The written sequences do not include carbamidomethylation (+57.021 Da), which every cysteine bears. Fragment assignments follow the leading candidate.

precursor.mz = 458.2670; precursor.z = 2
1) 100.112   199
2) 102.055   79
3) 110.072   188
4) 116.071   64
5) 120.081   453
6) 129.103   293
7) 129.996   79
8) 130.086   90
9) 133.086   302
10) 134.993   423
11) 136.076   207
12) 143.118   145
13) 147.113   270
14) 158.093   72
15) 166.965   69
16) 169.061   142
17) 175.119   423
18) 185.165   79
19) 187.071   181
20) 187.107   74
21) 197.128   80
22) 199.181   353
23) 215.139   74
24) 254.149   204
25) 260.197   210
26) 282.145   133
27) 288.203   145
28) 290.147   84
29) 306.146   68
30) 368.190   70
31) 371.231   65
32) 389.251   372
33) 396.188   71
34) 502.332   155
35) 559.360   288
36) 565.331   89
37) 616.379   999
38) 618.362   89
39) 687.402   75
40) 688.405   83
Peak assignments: y1 +R = 175.119, y2 +L = 288.203, y3 +T = 389.251, y4 +L = 502.332, y5 +G = 559.360, y6 +G = 616.379, b2 +EG = 187.071, y1-NH3 = 158.093, b2-H2O = 169.061, b3-H2O = 282.145, b5-H2O = 396.188, a1 = 102.055, LT-H2O internal = 197.128, LT internal = 215.139
Possible identities:
- EGLGGLTLR (99%)
Modified residues: none
Elemental formula: C39H70N12O13
Backbone bonds with an ion: 7 of 8
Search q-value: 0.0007
Protein match: Microtubule-associated serine/threonine-protein kinase 1 (Mast1, Q9R1L5)
Organism: Mus musculus

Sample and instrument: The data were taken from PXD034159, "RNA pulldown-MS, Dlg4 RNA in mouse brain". Sample from Mus musculus. The peptides come from proteins digested with trypsin. Run on Q Exactive HF.